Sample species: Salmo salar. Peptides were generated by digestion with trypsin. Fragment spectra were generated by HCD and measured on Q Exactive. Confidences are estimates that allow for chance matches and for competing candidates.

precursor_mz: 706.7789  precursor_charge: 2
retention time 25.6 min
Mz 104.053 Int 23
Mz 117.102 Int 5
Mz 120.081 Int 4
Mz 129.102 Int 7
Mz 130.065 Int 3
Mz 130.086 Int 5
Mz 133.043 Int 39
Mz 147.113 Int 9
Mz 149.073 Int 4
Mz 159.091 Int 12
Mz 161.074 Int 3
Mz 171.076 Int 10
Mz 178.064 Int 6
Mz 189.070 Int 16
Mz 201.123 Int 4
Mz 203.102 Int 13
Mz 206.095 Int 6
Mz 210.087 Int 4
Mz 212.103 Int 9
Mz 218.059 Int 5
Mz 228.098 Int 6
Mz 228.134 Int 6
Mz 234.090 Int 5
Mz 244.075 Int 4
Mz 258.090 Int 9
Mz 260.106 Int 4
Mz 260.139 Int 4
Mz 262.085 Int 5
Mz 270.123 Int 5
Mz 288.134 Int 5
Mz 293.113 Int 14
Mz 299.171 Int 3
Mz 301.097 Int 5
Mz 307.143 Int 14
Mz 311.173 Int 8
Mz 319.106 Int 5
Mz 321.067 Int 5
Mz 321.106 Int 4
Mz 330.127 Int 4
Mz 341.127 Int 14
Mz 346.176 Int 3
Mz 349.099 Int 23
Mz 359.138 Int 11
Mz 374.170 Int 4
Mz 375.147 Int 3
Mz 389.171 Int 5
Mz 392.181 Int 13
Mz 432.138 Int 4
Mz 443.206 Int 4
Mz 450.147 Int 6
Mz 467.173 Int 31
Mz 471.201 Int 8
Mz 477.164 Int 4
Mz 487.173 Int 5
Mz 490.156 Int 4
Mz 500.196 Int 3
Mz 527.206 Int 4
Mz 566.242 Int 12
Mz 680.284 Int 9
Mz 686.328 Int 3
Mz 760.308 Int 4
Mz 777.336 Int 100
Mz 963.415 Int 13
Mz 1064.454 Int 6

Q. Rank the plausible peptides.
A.
1) MGC(+57.02)TWPNVC(+57.02)C(+57.02)K (prob. 99%)

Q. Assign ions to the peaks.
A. imm. M 104.053, y1-H2O 129.102, y1-NH3 130.086, imm. C(cam) 133.043, y1 147.113, imm. W 159.091, a2 161.074, b2 189.070, internal-PN 212.103, internal-GC(+57.02) 218.059, internal-C(+57.02)T-CO 234.090, internal-C(+57.02)T-H2O 244.075, internal-VC(+57.02) 260.106, internal-TW-CO 260.139, internal-C(+57.02)T 262.085, internal-TW-H2O 270.123, internal-TW 288.134, internal-GC(+57.02)T-H2O 301.097, y2 307.143, internal-PNV 311.173, internal-GC(+57.02)T 319.106, internal-C(+57.02)C(+57.02) 321.067, a3 321.106, b3 349.099, y6++ 389.171, b4-H2O 432.138, b4 450.147, y3 467.173, internal-PNVC(+57.02) 471.201, y4 566.242, y5 680.284, y6-NH3 760.308, y6 777.336, y7 963.415, y8 1064.454

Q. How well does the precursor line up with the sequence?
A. Using the theoretical m/z of 706.7825, one obtains an error of -5.1 ppm.

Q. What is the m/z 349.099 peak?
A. At m/z 349.099 the ion is b3, which denotes the first 3 residues (MGC), charge 1+.

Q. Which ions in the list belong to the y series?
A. y1, y2, y3, y4, y5, y6, y7 and y8.